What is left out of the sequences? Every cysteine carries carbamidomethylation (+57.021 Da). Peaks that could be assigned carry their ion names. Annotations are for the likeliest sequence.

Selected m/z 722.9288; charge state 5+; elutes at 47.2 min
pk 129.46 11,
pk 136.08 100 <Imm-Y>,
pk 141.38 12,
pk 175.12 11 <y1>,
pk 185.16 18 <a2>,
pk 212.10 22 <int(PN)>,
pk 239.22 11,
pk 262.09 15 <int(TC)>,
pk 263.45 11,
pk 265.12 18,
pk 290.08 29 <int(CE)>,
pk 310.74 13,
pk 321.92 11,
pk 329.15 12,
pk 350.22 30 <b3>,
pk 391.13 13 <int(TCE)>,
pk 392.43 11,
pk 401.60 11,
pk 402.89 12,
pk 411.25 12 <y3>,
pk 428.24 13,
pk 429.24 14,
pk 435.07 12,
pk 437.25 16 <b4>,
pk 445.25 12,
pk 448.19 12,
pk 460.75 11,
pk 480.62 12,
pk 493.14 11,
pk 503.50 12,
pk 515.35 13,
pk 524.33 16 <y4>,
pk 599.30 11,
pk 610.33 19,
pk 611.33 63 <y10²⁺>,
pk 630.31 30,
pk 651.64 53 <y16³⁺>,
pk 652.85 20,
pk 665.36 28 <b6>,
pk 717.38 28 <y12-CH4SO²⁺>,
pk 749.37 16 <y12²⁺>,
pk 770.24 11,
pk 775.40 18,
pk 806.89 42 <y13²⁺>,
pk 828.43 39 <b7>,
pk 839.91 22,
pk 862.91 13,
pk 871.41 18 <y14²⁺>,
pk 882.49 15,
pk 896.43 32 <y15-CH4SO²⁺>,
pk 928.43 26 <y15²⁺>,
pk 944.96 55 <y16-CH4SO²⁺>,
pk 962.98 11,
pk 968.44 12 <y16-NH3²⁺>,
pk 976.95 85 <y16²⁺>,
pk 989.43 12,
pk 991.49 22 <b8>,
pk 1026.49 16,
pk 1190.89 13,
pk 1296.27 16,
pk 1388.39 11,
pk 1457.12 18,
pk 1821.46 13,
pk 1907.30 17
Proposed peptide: IVHSLDYYNTCEYPNEDEM[+15.9949]PNRCGIIHVR
Probability: 99%
Chemical formula: C154H232N44O51S3
Theoretical neutral mass: 3609.6075 Da
Precursor error: +0.0 ppm
Matched intensity: 60%
Protein: Serrate RNA effector molecule homolog (SRRT, Q9BXP5)
Location: 618-646
Stretches of unproven order: I1-H3, L5-D6, N9-Y13, E18-M19, P20-I25, H27-V28

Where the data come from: Organism(s): Homo sapiens. Proteins were digested with trypsin. Fragmented using HCD.